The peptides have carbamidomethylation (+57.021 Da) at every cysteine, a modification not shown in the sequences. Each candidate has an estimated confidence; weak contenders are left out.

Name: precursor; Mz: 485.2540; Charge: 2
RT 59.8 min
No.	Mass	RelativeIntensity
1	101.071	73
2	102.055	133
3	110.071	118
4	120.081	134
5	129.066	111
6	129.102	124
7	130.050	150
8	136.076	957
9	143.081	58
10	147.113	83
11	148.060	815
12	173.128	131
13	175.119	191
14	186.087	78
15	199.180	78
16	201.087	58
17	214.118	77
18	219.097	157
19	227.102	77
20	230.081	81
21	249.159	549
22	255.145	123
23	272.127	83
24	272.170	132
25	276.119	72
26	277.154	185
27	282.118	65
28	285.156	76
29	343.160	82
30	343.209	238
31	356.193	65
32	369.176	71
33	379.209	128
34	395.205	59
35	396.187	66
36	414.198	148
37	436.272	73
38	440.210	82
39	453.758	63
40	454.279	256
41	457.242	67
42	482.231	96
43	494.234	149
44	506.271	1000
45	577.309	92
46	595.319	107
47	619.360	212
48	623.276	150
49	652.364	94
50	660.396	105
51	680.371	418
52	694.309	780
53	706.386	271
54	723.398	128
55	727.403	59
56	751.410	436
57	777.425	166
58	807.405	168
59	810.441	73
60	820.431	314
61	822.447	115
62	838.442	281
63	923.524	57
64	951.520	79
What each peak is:
mz,ion
148.060,y1 +E
219.097,y2 +A
276.119,y3 +G
282.118,b3 +GSH
395.205,b4 +L
482.231,b5 +S
595.319,b6 +L
751.410,b8 +VG
822.447,b9 +A
130.050,y1-H2O
201.087,y2-H2O
577.309,b6-H2O
102.055,E immonium
110.071,H immonium
Matches:
1. GSHLSLVGAE (prob. 0.99)
Precursor mass error: +0.8 ppm; Bonds covered: 7 of 9; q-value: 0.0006

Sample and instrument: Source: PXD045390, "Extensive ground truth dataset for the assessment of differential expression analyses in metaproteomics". Enzyme: trypsin. Instrument used: Orbitrap Exploris 480. Fragmentation used: HCD.